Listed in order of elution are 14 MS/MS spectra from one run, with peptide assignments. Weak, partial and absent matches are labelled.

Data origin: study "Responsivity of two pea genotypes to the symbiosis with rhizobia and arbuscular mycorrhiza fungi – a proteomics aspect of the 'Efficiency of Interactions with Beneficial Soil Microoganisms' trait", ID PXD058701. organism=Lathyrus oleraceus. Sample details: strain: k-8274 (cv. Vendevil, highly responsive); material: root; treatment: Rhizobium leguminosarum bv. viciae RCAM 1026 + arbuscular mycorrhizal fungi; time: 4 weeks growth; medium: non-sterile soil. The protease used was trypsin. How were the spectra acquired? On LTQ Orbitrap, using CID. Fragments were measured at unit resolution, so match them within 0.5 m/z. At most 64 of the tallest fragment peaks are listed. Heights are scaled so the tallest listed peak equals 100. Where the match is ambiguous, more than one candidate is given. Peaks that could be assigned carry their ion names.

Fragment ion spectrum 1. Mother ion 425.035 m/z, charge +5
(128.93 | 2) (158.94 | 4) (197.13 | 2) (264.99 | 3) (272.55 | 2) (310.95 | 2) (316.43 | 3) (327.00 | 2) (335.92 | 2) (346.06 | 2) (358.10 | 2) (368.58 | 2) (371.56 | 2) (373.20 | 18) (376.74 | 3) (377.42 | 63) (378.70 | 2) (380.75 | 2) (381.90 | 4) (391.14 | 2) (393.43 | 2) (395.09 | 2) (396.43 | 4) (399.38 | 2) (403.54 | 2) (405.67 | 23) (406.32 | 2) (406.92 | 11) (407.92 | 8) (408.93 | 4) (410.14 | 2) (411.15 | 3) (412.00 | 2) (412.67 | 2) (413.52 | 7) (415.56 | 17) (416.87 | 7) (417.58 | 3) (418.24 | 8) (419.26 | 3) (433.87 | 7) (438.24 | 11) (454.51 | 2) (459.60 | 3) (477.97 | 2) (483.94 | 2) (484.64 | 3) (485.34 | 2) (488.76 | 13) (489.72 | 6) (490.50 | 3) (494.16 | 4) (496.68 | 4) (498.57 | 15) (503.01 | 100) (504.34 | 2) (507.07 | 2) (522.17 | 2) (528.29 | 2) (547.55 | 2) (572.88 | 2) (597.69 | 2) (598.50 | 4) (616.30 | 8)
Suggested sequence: none found

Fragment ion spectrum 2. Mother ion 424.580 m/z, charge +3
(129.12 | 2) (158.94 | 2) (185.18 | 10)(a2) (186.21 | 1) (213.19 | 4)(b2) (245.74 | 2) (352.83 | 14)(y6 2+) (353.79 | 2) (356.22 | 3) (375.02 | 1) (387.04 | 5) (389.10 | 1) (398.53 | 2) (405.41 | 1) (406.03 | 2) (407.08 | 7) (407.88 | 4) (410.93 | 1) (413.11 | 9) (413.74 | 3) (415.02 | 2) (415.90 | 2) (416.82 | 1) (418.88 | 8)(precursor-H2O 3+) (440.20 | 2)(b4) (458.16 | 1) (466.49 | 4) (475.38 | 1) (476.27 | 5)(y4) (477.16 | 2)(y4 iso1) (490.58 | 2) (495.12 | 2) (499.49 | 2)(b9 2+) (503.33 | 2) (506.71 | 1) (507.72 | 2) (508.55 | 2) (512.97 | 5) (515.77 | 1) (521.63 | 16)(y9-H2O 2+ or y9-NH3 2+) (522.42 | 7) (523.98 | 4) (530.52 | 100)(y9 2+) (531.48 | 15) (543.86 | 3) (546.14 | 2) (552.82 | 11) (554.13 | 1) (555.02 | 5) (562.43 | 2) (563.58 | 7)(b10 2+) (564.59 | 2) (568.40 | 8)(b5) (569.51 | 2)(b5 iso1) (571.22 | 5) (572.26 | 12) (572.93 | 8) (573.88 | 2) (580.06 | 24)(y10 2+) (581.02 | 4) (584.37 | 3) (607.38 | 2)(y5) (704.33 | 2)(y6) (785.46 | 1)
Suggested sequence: LVARKPMSNQK
Certainty: very strong
PTMs: none

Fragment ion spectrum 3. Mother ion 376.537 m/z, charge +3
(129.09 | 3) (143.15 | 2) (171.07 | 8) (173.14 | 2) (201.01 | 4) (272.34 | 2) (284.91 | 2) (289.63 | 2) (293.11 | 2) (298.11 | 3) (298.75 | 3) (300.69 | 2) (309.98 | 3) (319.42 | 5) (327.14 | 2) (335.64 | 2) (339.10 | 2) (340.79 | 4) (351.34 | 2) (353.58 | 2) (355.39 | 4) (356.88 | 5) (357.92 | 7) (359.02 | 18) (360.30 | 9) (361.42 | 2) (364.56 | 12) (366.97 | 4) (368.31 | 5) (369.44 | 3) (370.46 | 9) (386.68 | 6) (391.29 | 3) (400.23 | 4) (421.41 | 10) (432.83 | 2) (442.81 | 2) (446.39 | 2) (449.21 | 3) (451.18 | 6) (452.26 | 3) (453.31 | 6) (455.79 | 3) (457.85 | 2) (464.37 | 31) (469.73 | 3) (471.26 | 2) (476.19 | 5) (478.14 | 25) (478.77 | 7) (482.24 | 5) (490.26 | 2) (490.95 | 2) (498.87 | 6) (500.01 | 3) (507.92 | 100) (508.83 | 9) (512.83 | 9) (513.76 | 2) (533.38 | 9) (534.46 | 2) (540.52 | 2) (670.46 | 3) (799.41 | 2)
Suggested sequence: unknown

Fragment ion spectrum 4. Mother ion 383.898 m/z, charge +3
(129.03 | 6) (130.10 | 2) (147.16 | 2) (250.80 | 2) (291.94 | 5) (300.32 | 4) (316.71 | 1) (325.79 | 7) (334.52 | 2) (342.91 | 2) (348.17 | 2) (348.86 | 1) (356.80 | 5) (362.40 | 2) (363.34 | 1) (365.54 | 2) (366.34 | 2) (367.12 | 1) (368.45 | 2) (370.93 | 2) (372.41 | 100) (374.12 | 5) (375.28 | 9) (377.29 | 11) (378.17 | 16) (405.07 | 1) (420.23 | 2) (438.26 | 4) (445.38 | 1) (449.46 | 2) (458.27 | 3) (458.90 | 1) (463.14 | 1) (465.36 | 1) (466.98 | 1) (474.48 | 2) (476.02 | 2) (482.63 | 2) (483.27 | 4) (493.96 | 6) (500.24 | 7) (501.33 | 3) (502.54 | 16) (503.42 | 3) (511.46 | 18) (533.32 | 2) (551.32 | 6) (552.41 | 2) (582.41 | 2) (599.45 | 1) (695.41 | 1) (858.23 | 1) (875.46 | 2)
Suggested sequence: no reliable match

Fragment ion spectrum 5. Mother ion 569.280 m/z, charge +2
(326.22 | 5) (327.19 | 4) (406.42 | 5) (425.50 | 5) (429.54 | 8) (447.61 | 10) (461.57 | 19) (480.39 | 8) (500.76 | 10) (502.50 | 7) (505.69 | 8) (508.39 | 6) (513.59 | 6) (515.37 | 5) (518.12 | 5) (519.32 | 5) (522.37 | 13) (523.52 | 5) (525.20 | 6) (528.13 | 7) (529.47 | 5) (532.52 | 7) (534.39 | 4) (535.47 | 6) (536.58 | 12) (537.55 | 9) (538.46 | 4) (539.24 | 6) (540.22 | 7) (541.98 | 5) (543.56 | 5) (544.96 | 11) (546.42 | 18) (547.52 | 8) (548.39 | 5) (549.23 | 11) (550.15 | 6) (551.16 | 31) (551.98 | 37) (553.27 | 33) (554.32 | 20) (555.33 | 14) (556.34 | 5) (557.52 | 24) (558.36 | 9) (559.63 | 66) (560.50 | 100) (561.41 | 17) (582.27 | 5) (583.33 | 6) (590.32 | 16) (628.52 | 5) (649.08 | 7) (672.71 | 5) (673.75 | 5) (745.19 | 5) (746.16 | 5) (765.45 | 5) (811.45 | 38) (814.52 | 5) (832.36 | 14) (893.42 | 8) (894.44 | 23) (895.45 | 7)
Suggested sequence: no confident match

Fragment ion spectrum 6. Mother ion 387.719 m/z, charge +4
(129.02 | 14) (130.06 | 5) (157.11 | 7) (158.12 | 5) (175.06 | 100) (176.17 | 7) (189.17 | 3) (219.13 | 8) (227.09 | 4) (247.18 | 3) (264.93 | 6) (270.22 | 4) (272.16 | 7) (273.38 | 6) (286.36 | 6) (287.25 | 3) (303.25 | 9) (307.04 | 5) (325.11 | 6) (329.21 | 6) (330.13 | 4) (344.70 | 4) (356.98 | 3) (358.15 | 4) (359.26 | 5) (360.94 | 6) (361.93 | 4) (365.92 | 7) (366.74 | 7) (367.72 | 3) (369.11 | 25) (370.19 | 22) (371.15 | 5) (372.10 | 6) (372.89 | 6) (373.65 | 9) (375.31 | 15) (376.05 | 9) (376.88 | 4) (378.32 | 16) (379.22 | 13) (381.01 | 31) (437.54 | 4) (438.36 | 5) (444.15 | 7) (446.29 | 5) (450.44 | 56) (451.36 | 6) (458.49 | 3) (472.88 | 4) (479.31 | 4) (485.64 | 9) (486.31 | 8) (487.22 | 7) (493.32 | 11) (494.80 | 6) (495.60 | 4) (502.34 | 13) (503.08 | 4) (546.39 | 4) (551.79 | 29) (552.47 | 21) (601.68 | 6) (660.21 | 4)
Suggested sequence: no peptide assigned

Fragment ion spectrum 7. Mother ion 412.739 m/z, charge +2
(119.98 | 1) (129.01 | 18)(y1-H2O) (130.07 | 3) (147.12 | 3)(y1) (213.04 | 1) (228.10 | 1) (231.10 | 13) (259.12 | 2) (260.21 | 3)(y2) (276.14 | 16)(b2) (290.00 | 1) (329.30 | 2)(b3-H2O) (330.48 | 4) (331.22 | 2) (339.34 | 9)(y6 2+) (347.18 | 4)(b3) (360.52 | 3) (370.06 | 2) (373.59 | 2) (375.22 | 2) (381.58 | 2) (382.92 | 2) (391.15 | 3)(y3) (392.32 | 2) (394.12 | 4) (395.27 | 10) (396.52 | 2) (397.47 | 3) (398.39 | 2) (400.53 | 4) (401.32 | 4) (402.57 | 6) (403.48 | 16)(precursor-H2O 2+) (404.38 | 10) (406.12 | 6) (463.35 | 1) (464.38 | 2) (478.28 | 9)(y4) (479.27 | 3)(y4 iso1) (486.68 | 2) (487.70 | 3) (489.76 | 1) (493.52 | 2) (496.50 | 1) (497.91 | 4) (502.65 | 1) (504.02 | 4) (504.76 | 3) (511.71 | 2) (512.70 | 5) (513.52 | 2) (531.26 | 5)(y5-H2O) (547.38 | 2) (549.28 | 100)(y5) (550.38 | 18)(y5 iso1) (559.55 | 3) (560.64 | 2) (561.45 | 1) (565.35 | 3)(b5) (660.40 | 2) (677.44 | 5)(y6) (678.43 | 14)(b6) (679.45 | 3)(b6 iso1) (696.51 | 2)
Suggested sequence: FKASMIK
Certainty: strong
PTMs: none

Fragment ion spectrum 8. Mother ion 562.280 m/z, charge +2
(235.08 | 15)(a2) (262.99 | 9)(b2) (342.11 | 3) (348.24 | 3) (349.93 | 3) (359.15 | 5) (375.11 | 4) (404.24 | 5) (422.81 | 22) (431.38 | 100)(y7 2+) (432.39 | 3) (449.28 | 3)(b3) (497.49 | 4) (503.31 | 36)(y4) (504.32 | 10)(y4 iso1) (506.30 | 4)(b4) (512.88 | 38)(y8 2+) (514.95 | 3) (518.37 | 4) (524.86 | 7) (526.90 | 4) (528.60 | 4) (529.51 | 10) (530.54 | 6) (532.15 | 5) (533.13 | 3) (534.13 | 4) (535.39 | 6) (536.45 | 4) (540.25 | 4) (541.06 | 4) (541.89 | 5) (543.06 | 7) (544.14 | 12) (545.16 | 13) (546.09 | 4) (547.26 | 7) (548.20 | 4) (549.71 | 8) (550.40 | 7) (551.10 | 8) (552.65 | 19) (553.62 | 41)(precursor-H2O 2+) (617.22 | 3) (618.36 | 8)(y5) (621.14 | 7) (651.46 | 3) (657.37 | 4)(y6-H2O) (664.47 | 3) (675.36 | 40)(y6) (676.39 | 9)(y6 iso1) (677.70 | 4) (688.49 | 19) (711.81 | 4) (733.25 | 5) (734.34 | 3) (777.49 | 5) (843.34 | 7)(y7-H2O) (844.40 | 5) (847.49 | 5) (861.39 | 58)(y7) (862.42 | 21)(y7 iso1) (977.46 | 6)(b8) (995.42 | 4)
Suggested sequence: VYWGDAREK
Certainty: very strong
PTMs: none

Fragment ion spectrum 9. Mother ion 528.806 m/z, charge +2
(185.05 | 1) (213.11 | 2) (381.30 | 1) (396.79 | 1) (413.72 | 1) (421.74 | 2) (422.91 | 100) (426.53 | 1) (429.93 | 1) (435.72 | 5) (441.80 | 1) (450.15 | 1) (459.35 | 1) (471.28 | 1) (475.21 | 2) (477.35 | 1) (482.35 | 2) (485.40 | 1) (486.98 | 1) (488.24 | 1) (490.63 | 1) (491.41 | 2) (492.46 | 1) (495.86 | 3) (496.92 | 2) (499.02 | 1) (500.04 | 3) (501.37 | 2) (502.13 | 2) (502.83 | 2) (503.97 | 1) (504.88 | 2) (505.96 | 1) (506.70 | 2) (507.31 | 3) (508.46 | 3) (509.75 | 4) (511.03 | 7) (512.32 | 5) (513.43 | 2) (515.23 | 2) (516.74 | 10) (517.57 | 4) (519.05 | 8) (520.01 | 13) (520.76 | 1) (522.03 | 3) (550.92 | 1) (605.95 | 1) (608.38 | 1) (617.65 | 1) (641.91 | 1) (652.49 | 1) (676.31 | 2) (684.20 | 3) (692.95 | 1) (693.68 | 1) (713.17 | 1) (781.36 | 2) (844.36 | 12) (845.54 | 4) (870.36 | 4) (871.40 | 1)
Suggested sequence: no peptide assigned

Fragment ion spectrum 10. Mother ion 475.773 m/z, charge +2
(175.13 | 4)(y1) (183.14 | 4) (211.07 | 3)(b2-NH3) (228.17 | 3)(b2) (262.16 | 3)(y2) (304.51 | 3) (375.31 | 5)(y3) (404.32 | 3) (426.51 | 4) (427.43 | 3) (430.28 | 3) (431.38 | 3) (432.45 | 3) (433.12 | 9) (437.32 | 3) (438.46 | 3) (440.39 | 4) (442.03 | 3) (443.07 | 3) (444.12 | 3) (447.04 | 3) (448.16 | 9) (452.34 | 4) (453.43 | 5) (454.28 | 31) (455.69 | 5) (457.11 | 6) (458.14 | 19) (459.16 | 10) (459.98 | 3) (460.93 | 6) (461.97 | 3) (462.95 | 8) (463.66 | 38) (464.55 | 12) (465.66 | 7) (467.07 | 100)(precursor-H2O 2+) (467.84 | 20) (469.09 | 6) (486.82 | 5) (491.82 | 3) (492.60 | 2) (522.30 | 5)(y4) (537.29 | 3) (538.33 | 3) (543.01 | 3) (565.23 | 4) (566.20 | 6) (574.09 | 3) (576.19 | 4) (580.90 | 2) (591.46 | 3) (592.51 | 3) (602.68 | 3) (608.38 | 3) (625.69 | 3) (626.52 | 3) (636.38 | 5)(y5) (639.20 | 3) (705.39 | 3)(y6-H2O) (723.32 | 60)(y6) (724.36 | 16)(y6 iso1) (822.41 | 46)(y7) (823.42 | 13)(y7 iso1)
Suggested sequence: KVSNFLSR
Certainty: strong
PTMs: none
Taxon: Pisum sativum

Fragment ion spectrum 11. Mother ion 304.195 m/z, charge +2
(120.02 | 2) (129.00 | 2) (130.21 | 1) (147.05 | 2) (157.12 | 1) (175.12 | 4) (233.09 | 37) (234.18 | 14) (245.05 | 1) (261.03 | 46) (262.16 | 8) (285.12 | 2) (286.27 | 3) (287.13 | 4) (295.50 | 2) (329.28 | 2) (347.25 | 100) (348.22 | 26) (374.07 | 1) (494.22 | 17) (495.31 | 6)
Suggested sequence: none found

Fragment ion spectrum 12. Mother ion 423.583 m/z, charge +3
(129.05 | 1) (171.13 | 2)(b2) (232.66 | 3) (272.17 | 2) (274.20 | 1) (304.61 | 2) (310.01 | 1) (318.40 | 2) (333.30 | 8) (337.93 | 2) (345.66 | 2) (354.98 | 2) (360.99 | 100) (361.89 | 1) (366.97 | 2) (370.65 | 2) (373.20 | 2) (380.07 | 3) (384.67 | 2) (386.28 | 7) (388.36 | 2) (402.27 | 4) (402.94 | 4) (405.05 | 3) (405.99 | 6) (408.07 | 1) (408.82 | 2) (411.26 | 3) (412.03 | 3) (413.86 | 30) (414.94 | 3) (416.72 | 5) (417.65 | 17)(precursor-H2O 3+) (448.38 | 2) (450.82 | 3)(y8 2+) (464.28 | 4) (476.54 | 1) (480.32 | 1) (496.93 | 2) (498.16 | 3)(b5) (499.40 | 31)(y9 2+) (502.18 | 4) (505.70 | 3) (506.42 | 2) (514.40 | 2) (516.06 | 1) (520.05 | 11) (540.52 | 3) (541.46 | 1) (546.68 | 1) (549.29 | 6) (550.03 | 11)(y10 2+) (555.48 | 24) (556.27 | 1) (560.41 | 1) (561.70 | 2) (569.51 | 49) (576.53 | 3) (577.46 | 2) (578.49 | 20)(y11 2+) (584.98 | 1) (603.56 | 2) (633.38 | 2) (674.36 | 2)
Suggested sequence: IGTPEALNLRGK
Certainty: strong
PTMs: none
Taxon: Pisum sativum

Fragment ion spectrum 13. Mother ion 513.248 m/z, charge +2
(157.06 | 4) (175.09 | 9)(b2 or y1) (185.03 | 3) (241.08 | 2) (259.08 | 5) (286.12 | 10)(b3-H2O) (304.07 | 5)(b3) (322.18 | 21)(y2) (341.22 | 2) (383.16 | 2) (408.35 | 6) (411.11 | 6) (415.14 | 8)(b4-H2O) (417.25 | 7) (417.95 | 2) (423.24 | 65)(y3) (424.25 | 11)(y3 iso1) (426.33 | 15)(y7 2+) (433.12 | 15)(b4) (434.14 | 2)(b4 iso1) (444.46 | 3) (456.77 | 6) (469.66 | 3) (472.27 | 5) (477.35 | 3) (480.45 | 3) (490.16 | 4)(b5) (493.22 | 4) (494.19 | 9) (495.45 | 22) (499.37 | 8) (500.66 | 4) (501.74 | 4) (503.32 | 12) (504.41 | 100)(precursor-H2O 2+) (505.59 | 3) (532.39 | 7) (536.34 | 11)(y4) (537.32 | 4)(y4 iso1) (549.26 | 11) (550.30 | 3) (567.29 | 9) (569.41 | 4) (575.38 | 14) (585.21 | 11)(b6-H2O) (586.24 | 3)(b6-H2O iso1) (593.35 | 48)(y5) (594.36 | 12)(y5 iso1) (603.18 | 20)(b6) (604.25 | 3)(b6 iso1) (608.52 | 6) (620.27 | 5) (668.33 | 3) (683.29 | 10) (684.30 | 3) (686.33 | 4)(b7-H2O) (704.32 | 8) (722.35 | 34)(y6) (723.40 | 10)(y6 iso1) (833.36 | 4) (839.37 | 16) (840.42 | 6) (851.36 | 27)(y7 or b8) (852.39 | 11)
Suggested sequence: SSEEGLTFR
Certainty: very strong
PTMs: none

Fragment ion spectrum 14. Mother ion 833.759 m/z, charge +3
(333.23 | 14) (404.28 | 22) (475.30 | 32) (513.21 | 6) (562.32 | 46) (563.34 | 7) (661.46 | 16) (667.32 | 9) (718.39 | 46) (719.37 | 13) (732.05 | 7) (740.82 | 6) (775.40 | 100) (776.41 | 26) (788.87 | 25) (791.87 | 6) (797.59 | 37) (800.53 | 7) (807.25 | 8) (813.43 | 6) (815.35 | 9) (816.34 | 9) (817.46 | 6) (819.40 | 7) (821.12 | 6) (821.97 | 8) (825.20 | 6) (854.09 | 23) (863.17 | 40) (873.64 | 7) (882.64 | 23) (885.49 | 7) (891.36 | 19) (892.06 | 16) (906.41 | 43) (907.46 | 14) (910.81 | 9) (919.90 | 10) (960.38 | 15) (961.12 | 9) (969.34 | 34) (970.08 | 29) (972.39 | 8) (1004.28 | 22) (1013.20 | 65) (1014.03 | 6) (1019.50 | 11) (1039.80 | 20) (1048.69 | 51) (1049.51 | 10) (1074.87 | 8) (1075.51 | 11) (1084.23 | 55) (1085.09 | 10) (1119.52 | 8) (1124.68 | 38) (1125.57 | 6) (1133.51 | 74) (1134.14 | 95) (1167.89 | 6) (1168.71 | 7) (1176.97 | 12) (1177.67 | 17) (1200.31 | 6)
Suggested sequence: no reliable match